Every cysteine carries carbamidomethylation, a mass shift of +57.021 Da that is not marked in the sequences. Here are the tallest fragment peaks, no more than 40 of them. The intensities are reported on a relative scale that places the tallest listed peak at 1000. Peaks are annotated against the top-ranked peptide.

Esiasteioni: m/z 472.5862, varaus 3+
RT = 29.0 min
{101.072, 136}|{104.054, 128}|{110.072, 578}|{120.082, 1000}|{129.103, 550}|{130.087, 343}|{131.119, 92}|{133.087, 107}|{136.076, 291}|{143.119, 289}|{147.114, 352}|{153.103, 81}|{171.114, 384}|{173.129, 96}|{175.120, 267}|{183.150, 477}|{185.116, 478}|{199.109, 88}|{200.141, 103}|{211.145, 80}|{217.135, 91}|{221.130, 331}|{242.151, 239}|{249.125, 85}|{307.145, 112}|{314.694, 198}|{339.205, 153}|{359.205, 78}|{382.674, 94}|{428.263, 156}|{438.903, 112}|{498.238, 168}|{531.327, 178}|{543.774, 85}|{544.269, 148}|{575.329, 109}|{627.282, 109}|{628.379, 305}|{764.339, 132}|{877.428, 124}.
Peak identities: y_1 +K = 147.114, y_4 +YGM = 498.238, y_5 +E = 627.282, y_6 +H = 764.339, y_6++ = 382.674, y_7 +L = 877.428, y_11+++ = 438.903, b_2 +TP = 199.109, y_1-H2O = 129.103, y_1-NH3 = 130.087, y_9-H2O++ = 543.774, y_9-NH3++ = 544.269, a_2 = 171.114, int(PIQ) = 339.205, immonium Q = 101.072, immonium M = 104.054, immonium H = 110.072, immonium Y = 136.076
Call: TPIQVLHEYGMK - 0.99
Modified residues: none
Formula: C64H102N16O18S
Calculated monoisotopic mass: 1414.7279 Da
Backbone bonds with an ion: 7 of 11
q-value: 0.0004
Protein match: Interferon-inducible double-stranded RNA-dependent protein kinase activator A (Prkra, Q9WTX2)
Order not fixed by the main ion series: I3-V5, Y9-M11

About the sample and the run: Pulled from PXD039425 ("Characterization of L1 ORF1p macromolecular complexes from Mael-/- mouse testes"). The sample comes from Mus musculus. Conditions of this sample: strain: C57BL/6; material: testis extract; genotype: Mael knockout; time: 3 months of age; treatment: anti-ORF1p immunoprecipitation; rnase treatment: none. Proteins were cut into peptides with trypsin. Mass spectrometer: Q Exactive. Fragmentation method: HCD.